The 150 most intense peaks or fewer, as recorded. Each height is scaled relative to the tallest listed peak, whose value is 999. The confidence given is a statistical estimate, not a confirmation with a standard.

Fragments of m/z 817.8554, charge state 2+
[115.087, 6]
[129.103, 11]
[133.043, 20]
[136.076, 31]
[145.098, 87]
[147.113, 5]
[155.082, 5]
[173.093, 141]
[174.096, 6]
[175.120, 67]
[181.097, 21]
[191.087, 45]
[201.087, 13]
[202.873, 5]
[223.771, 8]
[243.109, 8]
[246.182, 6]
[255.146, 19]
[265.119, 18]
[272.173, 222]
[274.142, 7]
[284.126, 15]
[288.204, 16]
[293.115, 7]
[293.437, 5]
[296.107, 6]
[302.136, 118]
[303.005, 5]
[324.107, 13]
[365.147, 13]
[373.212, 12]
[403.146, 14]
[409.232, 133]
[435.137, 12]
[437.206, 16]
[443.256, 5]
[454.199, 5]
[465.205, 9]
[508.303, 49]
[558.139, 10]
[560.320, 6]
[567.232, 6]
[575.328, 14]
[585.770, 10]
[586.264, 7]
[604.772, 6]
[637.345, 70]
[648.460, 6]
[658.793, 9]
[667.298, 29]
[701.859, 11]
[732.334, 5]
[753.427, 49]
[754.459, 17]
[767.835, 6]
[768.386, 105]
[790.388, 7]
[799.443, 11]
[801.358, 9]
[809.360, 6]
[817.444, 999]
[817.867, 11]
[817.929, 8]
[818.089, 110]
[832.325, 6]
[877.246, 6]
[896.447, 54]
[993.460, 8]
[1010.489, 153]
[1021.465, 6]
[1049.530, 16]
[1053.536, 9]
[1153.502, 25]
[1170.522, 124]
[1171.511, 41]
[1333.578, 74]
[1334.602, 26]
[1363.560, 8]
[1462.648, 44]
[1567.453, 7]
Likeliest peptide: TAEYC(cam)NQMEVHPR (99%)
Calculated mass: 1633.6977 Da | Share of listed intensity explained: 49% | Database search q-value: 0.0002 | From protein: 2-isopropylmalate synthase (leuA3, A0ABY3Z7C7) | Location: 338-350 | Organism: Streptomyces rimosus | Observed mass: 1633.696 Da
Peak annotations: 133.04: immonium C(cam); 136.08: immonium Y; 145.10: a2; 155.08: b2-H2O; 173.09: b2; 174.10: b2+i; 175.12: y1; 201.09: int. AE; 243.11: int. NQ; 255.15: y2-NH3; 265.12: int. EY-CO; 272.17: y2; 274.14: a3; 284.13: b3-H2O; 293.12: int. EY; 302.14: b3; 409.23: y3; 437.21: a4; 465.21: b4; 508.30: y4; 585.77: y9²⁺; 637.35: y5; 667.30: y10²⁺; 768.39: y6; 896.45: y7; 993.46: y8-NH3; 1010.49: y8; 1153.50: y9-NH3; 1170.52: y9; 1333.58: y10; 1363.56: b11

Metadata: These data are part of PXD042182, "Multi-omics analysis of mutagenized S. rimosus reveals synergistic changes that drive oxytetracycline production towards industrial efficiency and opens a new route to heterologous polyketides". The sample analysed here came from Streptomyces rimosus subsp. rimosus. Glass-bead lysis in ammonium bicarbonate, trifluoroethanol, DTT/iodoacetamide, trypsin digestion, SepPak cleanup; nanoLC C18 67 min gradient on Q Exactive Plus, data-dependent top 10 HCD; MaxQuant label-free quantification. Conditions of this sample: material: cells. The proteins had been digested by trypsin. Peaks come from MaxQuant's processed lists, in which most multiply charged fragments are given as 1+.